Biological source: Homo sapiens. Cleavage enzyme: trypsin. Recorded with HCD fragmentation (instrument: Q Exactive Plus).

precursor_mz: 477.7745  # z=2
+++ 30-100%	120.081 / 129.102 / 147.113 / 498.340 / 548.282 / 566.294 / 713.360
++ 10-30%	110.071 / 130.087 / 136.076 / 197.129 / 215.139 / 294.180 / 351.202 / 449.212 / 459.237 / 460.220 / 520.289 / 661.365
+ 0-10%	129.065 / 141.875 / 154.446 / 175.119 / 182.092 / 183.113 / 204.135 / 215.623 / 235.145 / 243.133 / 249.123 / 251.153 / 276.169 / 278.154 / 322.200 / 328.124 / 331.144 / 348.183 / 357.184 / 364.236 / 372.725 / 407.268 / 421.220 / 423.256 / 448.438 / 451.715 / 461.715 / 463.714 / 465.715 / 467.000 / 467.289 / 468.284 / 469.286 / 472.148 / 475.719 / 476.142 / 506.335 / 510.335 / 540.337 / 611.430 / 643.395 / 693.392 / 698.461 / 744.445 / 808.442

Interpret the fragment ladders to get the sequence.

Given a precursor m/z of 477.7745 and a charge of 2+, the neutral mass equals 953.534 Da.

Reading from the C-terminal end, the y series starts at water plus a proton (19.018):
y1 147.113: +128.095 = K
y2 294.180: +147.067 = F
y3 407.268: +113.088 = L/I
y4 506.335: +99.067 = V
y5 643.395: +137.060 = H
y6 744.445: +101.050 = T
Final y -> MH+: 210.10 = an unresolved gap

b ions, from the N-terminus, starting at a proton (1.007):
b(n) 449.212: +448.205 = an unresolved gap
b(n) 548.282: +99.070 = V
b(n) 661.365: +113.083 = L/I
b(n) 808.442: +147.077 = F
From the end of the b ladder to the whole peptide (MH+, less water): 128.09 = K

So far the sequence reads [210.10]THVLFK, with masses in place of the unread parts. L is written for L/I.

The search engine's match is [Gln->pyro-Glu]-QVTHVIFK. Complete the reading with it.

210.10: [Gln->pyro-Glu]-QV, 210.100 by calculation
Its calculated mass is 953.533 Da, and the precursor gives 953.534.

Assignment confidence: secure
Labelled peaks: F immonium 120.081; y1-H2O 129.102; y1 147.113; b5 548.282; b6 661.365; y1-NH3 130.087; y2 294.180; b4 449.212; H immonium 110.071; a5 520.289; y5^2 322.200; y4 506.335; y5 643.395; b7 808.442; a4 421.220; y3 407.268; a2 183.113; y6 744.445; y6^2 372.725; y2-H2O 276.169